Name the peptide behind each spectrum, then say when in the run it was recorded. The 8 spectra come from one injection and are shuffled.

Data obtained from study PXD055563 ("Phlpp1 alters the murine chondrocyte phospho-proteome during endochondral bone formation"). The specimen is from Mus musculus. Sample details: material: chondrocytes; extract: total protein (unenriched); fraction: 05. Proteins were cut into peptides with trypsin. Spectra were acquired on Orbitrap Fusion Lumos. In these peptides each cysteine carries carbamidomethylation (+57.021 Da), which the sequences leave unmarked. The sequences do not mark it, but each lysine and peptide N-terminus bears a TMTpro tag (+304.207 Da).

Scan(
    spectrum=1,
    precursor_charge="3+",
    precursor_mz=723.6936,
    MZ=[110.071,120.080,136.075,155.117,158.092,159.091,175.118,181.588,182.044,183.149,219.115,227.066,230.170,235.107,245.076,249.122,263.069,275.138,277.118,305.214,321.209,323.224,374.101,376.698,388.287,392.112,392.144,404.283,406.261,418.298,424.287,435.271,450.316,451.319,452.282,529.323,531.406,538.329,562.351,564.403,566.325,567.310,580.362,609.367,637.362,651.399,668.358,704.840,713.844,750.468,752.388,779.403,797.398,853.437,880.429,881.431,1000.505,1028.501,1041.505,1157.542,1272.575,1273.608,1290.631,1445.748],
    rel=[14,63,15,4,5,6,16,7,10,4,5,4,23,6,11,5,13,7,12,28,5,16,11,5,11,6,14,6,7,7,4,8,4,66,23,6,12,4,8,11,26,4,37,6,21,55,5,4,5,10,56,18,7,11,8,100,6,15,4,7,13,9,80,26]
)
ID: FNADEFEDM[+15.9949]VAEK 0.99
Assignments: 120.080 [immonium F], 227.066 [int. DE-H2O], 245.076 [int. DE], 249.122 [int. EF-CO], 263.069 [int. DM[+15.9949]], 277.118 [int. EF], 305.214 [intact tag], 374.101 [int. EDM[+15.9949]-H2O], 392.112 [int. EDM[+15.9949]], 392.144 [int. DEF], 424.287 [a1], 451.319 [y1], 452.282 [b1], 538.329 [a2], 562.351 [y2-H2O], 566.325 [b2], 580.362 [y2], 609.367 [a3], 637.362 [b3], 651.399 [y3], 750.468 [y4], 752.388 [b4], 853.437 [a5], 881.431 [b5], 1000.505 [a6], 1028.501 [b6], 1157.542 [b7], 1272.575 [b8]
Likely interfering peptide: TFDEIASGFR [z=2] - 175.118 [y1], 668.358 [b3], 779.403 [y7], 797.398 [b4], 1041.505 [y9]
Eluted at 92.1 min

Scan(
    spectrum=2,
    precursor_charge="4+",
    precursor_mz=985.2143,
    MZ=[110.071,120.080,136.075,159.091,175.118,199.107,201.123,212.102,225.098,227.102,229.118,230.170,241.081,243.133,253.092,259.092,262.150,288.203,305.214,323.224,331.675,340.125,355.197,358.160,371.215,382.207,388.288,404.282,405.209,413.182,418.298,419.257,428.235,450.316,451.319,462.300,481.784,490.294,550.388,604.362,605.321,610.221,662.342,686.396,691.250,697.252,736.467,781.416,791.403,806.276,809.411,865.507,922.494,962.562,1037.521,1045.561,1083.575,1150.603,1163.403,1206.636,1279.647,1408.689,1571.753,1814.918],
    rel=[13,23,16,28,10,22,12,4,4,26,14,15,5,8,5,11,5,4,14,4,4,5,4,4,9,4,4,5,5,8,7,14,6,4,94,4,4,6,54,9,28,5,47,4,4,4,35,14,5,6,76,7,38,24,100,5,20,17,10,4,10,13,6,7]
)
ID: NADGFIDLEEYIGDMYSHDGNADEPEWVK 0.99
Assignments: 110.071 [immonium H], 120.080 [immonium F], 136.075 [immonium Y], 159.091 [immonium W], 199.107 [int. EP-CO], 201.123 [int. ID-CO], 225.098 [int. SH], 227.102 [int. EP], 229.118 [int. ID], 241.081 [int. EE-H2O], 243.133 [int. LE], 253.092 [int. HD], 259.092 [int. EE], 305.214 [intact tag], 340.125 [int. SHD], 358.160 [int. DLE], 413.182 [int. PEW], 419.257 [b1], 451.319 [y1], 462.300 [a2], 481.784 [y5^2+], 490.294 [b2], 550.388 [y2], 605.321 [b3], 662.342 [b4], 736.467 [y3], 781.416 [a5], 791.403 [b5-H2O], 809.411 [b5], 865.507 [y4], 922.494 [b6], 962.562 [y5], 1037.521 [b7], 1150.603 [b8], 1206.636 [y7], 1279.647 [b9], 1408.689 [b10], 1571.753 [b11]
Eluted at 123.5 min

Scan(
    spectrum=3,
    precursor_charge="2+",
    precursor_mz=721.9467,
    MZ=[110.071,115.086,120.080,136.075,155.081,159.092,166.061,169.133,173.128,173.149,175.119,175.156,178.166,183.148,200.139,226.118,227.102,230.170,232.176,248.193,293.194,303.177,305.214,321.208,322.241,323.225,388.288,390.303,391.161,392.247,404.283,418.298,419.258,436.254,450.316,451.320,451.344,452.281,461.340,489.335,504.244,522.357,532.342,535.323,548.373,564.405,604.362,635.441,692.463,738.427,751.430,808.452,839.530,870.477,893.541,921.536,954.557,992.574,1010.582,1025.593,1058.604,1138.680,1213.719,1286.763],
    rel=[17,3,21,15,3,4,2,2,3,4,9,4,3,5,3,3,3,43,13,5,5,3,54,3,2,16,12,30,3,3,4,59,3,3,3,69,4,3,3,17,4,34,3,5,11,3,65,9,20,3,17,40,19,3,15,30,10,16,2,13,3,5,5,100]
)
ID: LADFGLAK 0.85 / IADFGLAK 0.15
Assignments, assuming the first: 120.080 [immonium F], 305.214 [intact tag], 390.303 [a1], 391.161 [int. ADFG], 418.298 [b1], 451.320 [y1], 461.340 [a2], 489.335 [b2], 522.357 [y2], 604.362 [b3], 635.441 [y3], 692.463 [y4], 751.430 [b4], 808.452 [b5], 839.530 [y5], 893.541 [a6], 921.536 [b6], 954.557 [y6], 992.574 [b7], 1025.593 [y7]
Eluted at 97.0 min

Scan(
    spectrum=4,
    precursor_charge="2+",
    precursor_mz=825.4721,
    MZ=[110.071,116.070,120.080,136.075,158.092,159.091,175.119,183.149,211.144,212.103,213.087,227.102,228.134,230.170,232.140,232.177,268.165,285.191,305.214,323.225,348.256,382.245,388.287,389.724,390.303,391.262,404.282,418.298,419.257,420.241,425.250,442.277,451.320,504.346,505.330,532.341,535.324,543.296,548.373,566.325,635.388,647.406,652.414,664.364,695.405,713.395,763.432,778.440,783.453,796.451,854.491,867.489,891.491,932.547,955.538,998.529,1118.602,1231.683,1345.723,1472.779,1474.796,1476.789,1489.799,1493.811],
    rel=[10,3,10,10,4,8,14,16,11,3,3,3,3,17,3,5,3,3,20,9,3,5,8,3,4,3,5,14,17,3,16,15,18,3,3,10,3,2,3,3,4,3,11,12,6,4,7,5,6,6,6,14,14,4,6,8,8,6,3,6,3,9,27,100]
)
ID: NLYTAMPLPIGR 0.99
Assignments: 136.075 [immonium Y], 158.092 [y1-NH3], 175.119 [y1], 232.140 [y2], 268.165 [int. PIG], 305.214 [intact tag], 391.262 [a1], 419.257 [b1], 425.250 [y4-NH3], 442.277 [y4], 504.346 [a2], 532.341 [b2], 635.388 [y6-NH3], 652.414 [y6], 695.405 [b3], 778.440 [b4-H2O], 783.453 [y7], 796.451 [b4], 854.491 [y8], 867.489 [b5], 955.538 [y9], 998.529 [b6], 1118.602 [y10], 1231.683 [y11]
Eluted at 102.6 min

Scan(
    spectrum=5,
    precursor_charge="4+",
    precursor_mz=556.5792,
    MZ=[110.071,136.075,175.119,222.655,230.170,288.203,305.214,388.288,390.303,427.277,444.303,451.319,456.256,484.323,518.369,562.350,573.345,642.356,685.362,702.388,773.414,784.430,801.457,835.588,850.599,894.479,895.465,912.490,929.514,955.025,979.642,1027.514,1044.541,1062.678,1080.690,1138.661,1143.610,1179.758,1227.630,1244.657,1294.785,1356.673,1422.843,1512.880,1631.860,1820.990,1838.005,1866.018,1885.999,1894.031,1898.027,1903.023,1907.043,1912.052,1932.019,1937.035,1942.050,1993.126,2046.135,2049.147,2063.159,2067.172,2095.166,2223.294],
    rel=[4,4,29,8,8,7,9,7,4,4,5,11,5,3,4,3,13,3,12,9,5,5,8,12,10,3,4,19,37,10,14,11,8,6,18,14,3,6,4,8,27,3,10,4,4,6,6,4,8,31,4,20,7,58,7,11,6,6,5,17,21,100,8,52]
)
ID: IKETVDQVEELRR 0.99
Assignments: 175.119 [y1], 222.655 [y3^2+], 305.214 [intact tag], 390.303 [a1], 427.277 [y3-NH3], 444.303 [y3], 456.256 [y7-H2O^2+], 573.345 [y4], 685.362 [y5-NH3], 702.388 [y5], 784.430 [y6-NH3], 801.457 [y6], 850.599 [b2], 912.490 [y7-NH3], 929.514 [y7], 979.642 [b3], 1027.514 [y8-NH3], 1044.541 [y8], 1062.678 [b4-H2O], 1080.690 [b4], 1143.610 [y9], 1179.758 [b5], 1227.630 [y10-NH3], 1244.657 [y10], 1294.785 [b6], 1356.673 [y11-NH3], 1422.843 [b7], 2223.294 [p]
Eluted at 76.5 min

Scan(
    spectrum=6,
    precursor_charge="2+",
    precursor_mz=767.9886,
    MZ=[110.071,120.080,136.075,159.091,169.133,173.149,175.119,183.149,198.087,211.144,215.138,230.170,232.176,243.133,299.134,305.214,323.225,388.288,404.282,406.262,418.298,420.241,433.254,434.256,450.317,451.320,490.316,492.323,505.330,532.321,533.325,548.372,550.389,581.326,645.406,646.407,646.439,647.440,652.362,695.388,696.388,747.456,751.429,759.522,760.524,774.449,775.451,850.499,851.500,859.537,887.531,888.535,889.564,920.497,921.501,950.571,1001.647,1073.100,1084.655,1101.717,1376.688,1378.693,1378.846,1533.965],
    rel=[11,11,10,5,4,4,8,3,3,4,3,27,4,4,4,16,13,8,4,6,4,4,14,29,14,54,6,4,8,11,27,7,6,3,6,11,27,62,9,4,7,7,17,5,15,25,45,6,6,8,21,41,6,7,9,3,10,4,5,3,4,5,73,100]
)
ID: EVIELPVK 0.99
Assignments: 305.214 [intact tag], 406.262 [a1], 434.256 [b1], 451.320 [y1], 505.330 [a2], 533.325 [b2], 550.389 [y2], 646.407 [b3], 647.440 [y3], 747.456 [a4], 760.524 [y4], 775.451 [b4], 888.535 [b5], 889.564 [y5], 1084.655 [b7], 1101.717 [y7]
Eluted at 95.3 min

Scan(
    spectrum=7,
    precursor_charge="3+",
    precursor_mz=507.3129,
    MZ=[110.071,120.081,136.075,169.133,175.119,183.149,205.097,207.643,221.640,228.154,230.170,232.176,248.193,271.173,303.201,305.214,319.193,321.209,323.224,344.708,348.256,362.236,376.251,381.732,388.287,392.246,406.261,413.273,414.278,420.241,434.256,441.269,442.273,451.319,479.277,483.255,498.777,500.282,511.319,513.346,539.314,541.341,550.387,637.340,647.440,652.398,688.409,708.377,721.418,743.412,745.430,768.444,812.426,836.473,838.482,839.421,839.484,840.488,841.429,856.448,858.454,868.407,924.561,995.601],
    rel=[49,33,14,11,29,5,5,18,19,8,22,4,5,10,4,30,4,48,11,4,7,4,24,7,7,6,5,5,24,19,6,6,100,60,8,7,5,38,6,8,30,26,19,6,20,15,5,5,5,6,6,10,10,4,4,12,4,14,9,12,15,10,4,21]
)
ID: HVFGQPVK 0.99
Assignments: 110.071 [immonium H], 120.081 [immonium F], 205.097 [int. FG], 221.640 [b1^2+], 271.173 [b2^2+], 305.214 [intact tag], 344.708 [b3^2+], 414.278 [a1], 442.273 [b1], 451.319 [y1], 513.346 [a2], 541.341 [b2], 550.387 [y2], 647.440 [y3], 688.409 [b3], 745.430 [b4]
Eluted at 57.5 min

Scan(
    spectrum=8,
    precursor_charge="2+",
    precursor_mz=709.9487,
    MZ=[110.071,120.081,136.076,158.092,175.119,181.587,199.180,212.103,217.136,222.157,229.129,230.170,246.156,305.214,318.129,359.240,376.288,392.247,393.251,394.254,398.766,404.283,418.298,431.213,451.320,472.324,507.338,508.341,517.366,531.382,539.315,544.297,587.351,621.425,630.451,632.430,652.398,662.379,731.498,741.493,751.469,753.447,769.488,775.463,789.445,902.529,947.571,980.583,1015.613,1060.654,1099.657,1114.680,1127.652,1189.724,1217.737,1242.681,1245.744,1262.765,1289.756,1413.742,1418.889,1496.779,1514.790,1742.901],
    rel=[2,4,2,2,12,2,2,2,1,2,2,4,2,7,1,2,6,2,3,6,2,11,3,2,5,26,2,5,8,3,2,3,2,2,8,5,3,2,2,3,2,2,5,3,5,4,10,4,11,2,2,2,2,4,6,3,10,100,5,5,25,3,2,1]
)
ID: VLITTDLLAR 0.99
Assignments: 158.092 [y1-NH3], 175.119 [y1], 229.129 [y2-NH3], 246.156 [y2], 305.214 [intact tag], 318.129 [int. TTD], 359.240 [y3], 376.288 [a1], 404.283 [b1], 431.213 [int. ITTD], 472.324 [y4], 517.366 [b2], 587.351 [y5], 630.451 [b3], 731.498 [b4], 789.445 [y7], 902.529 [y8], 947.571 [b6], 1015.613 [y9], 1060.654 [b7], 1418.889 [p]
Eluted at 106.5 min